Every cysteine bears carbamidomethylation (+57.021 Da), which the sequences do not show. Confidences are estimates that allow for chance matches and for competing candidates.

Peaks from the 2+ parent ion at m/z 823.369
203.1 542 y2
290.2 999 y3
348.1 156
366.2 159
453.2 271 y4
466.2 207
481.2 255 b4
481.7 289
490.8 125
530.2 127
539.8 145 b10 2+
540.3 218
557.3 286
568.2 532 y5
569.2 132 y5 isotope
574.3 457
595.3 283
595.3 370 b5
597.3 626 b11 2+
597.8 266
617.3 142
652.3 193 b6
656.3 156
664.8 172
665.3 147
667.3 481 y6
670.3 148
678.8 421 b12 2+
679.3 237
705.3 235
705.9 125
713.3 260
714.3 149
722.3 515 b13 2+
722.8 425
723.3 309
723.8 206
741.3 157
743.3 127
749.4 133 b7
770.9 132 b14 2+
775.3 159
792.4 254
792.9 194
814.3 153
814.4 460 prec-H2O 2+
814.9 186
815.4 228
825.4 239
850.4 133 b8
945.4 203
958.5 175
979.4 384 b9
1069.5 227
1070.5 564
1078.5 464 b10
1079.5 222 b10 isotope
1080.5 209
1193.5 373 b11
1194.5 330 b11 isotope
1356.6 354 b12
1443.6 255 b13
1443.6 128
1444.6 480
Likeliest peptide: HITENGPTEVDYSPS
Match confidence: 0.99
Modified residues: none; Molecular formula: C70H104N18O28; Intensity explained: 49%; Backbone bonds with an ion: 11 of 14; Protein: Microtubule-associated protein 1B (MAP1B, P46821); Species: Homo sapiens; Neutral mass: 1644.723 Da; Termini: one end was not made by the enzyme

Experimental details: The material is from Homo sapiens. Conditions of this sample: material: neural retina; clinical group: healthy (no visual impairment). Digestion was done with chymotrypsin. Note that the instrument was timsTOF Pro 2. The fragment scans are low resolution (about ±0.5 m/z).